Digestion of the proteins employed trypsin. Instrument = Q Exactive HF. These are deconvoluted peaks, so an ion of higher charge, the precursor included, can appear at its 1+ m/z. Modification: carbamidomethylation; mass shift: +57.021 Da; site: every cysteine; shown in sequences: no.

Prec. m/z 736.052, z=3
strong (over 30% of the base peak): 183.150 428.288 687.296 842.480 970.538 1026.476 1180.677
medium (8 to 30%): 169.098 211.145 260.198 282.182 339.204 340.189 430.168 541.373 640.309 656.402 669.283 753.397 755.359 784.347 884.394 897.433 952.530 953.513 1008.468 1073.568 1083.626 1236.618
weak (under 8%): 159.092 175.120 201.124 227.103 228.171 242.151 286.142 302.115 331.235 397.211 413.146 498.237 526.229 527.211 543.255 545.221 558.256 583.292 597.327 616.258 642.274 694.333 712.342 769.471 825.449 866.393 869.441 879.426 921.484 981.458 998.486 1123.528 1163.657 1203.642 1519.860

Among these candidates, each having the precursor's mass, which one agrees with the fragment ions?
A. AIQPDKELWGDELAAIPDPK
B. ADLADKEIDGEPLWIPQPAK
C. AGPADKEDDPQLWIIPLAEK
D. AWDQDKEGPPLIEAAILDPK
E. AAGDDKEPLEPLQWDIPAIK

E, namely AAGDDKEPLEPLQWDIPAIK. Compare the matched b and y ions: 1 for A, 0 for B, 2 for C, 1 for D and 17 for E.

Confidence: 0.99
Annotation: immonium W at 159.092, int PA at 169.098, int PL-28 at 183.150, int PL at 211.145, int EP at 227.103, int LQ at 242.151, y2 at 260.198, int IPA at 282.182, int WD at 302.115, y3 at 331.235, int PLQ at 339.204, int EPL at 340.189, int DIPA at 397.211, y4 at 428.288, y5 at 541.373, int LQWD at 543.255, b6 at 558.256, int PLQWD at 640.309, y6 at 656.402, b7-18 at 669.283, b7 at 687.296, int PLQWDI at 753.397, b8 at 784.347, y7-17 at 825.449, y7 at 842.480, a9 at 869.441, b9-18 at 879.426, b9 at 897.433, y8-18 at 952.530, y8-17 at 953.513, y8 at 970.538, a10 at 998.486, b10-18 at 1008.468, b10 at 1026.476, y9 at 1083.626, b11 at 1123.528, y10-17 at 1163.657, y10 at 1180.677, b12 at 1236.618, y13 at 1519.860